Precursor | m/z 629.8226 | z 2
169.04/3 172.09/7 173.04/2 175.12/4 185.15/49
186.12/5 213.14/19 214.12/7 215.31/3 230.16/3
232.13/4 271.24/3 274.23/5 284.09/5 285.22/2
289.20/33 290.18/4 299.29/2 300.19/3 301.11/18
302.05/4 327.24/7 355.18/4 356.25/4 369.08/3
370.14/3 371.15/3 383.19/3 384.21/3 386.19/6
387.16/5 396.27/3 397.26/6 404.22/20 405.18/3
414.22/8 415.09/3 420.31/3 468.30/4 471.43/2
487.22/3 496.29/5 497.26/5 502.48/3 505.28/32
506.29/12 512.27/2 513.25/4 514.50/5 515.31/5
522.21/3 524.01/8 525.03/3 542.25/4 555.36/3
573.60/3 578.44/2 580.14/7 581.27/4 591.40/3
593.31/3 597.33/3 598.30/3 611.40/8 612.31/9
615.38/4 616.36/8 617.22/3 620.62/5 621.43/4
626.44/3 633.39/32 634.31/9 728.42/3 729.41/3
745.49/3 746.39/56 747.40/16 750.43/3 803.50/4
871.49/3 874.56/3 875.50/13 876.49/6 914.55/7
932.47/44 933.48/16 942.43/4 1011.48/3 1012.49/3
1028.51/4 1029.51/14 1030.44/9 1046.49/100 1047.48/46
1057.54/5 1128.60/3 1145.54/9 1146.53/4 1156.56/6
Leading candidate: LVNGELQTN[Deamidated]GGR
Probability: 99%
Close rivals: n/a
Molecular formula: C51H87N17O20; Explained intensity: 68%; Bonds covered: 11 of 11; Precursor neutral mass: 1257.631 Da
Explained peaks: y(1) at 175.12; a(2) at 185.15; b(2) at 213.14; y(2) at 232.13; y(3) at 289.20; a(3) at 299.29; b(3) at 327.24; y(4)-H2O at 386.19; y(4) at 404.22; y(4) M+1 at 405.18; y(5)-H2O at 487.22; b(5)-NH3 at 496.29; y(5) at 505.28; y(5) M+1 at 506.29; b(5) at 513.25; y(6)-H2O at 615.38; b(6) at 626.44; y(6) at 633.39; y(6) M+1 at 634.31; y(7)-H2O at 728.42; y(7) at 746.39; y(7) M+1 at 747.40; y(8) at 875.50; y(8) M+1 at 876.49; y(9)-H2O at 914.55; y(9) at 932.47; y(9) M+1 at 933.48; y(10)-H2O at 1028.51; y(10)-NH3 at 1029.51; y(10)-NH3 M+1 at 1030.44; y(10) at 1046.49; y(10) M+1 at 1047.48; y(11)-NH3 at 1128.60; y(11) at 1145.54; y(11) M+1 at 1146.53

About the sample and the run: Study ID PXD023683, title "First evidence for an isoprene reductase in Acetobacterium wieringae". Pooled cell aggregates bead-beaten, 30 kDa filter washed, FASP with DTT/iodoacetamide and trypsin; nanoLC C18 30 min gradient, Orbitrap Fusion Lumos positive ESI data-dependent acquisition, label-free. The sample: organism: enrichment culture (Acetobacterium wieringae and Comamonas sp.); material: cells; medium: H2/bicarbonate minimal medium; treatment: isoprene; time: 10 days. Cleaved with trypsin. Spectra were recorded on Orbitrap Fusion Lumos using HCD fragmentation. The fragment scans are low resolution (about ±0.5 m/z).